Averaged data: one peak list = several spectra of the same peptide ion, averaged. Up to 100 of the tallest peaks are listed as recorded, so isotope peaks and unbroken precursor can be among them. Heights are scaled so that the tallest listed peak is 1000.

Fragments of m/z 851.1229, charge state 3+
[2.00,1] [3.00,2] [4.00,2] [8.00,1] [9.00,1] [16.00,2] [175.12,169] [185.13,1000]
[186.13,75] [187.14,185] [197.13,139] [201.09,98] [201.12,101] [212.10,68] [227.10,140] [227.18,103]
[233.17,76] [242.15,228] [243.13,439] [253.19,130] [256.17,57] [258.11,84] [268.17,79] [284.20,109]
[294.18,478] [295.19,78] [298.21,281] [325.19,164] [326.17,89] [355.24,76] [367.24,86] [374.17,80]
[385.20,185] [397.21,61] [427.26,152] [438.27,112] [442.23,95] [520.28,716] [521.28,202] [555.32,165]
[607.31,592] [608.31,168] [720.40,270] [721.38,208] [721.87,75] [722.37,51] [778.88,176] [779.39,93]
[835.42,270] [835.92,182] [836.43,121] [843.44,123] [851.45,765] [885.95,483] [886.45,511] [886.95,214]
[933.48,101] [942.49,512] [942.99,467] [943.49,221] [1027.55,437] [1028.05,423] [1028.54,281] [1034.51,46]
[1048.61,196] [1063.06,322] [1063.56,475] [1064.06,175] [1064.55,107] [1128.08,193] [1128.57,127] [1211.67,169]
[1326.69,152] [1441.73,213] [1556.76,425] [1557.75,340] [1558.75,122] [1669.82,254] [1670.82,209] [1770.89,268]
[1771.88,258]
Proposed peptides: {"LALEAGLLTLDDDYSKLLSPEFK": "99%"}
Backbone bonds with an ion: 17 of 22
Protein match: D-serine dehydratase (dsdA, P00926)
Position in protein: 133-155
Organism: Escherichia coli
What each peak is:
  185.13 b2
  186.13 b2 13C
  201.09 internal-EA
  201.12 internal-LS
  227.10 internal-PE
  227.18 internal-LL
  242.15 internal-AGL
  243.13 internal-LE
  258.11 internal-EAG
  284.20 internal-GLL
  294.18 y2
  295.19 y2 13C
  298.21 b3
  355.24 internal-AGLL
  374.17 internal-PEF
  385.20 internal-ALEA
  427.26 b4
  520.28 y4
  521.28 y4 13C
  555.32 b6
  607.31 y5
  608.31 y5 13C
  720.40 y6
  778.88 y13^2
  779.39 y13^2 13C
  835.42 y14^2
  835.92 y14^2 13C
  836.43 y14^2 13C2
  885.95 y15^2
  886.45 y15^2 13C
  886.95 y15^2 13C2
  933.48 y16-18^2
  942.49 y16^2
  942.99 y16^2 13C
  943.49 y16^2 13C2
  1027.55 y18^2
  1028.05 y18^2 13C
  1028.54 y18^2 13C2
  1048.61 y9
  1063.06 y19^2
  1063.56 y19^2 13C
  1064.06 y19^2 13C2
  1064.55 y19^2 13C3
  1211.67 y10
  1326.69 y11
  1441.73 y12
  1556.76 y13
  1557.75 y13 13C
  1558.75 y13 13C2
  1770.89 y15
  1771.88 y15 13C

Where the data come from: The sample was obtained from Escherichia coli. Which fragmentation method? HCD.